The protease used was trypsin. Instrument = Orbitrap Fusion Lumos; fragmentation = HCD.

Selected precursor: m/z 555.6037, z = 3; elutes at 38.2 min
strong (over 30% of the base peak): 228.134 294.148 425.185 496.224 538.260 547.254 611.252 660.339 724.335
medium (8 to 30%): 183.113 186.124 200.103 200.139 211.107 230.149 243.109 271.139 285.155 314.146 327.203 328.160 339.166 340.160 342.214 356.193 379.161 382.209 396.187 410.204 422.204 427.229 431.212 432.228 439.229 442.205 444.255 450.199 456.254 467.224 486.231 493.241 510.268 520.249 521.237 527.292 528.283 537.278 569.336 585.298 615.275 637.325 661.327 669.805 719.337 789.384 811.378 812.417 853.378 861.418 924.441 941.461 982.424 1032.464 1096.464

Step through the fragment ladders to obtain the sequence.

Neutral mass 1663.789 Da (precursor m/z 555.6037, 3+).

Start at 19.018 (water plus a proton) and follow the y series from the C-terminus:
y2 294.148: +275.130 = a mass that would fit F + Q, or K + M(+15.99)
y3 425.185: +131.037 = M
y4 496.224: +71.039 = A
y5 611.252: +115.028 = D
y6 724.335: +113.083 = L/I
y7 853.378: +129.043 = E
y8 982.424: +129.046 = E
y9 1096.464: +114.040 = N
Remaining mass between the last y ion and MH+: 568.33 = a gap (residues unknown)

b ions in order from the N-terminus, measured from a proton (1.007):
b2 228.134: +227.127 = a mass that would fit A + R, or L/I + N, or Q + V
b3 327.203: +99.069 = V
b? 569.336: +242.133 = a mass that would fit E + L/I, or K + N
b? 812.417: +243.081 = a mass that would fit D + Q, or E + N, or G + W
b? 941.461: +129.044 = E

Combined: <gap 227.127>V<gap 242.133>NEELDAM<gap 275.130>. These steps give only the mass of each gap. Each L may be isoleucine.

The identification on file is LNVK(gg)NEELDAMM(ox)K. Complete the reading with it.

Gap 227.127 -> LN (227.127)
Gap 242.133 -> K(gg) (242.138)
Gap 275.130 -> M(ox)K (275.130)
Peptide mass: 1663.791 Da (calculated).

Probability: 0.95
Annotated peaks:
- a2, 200.139
- b2-NH3, 211.107
- b2, 228.134
- y2-CH4SO, 230.149
- y2, 294.148
- b3, 327.203
- int(VK(gg)), 342.214
- y3, 425.185
- y4-CH4SO, 432.228
- int(NVK(gg)), 456.254
- int(K(gg)NE), 486.231
- y4, 496.224
- y5-CH4SO, 547.254
- b4, 569.336
- b9(2+), 585.298
- y5, 611.252
- int(K(gg)NEE), 615.275
- y6-CH4SO, 660.339
- y10(2+), 669.805
- y11(2+), 719.337
- y6, 724.335
- y7-CH4SO, 789.384
- b6, 812.417
- y7, 853.378
- b7-NH3, 924.441
- b7, 941.461
- y8, 982.424
- y9-CH4SO, 1032.464
- y9, 1096.464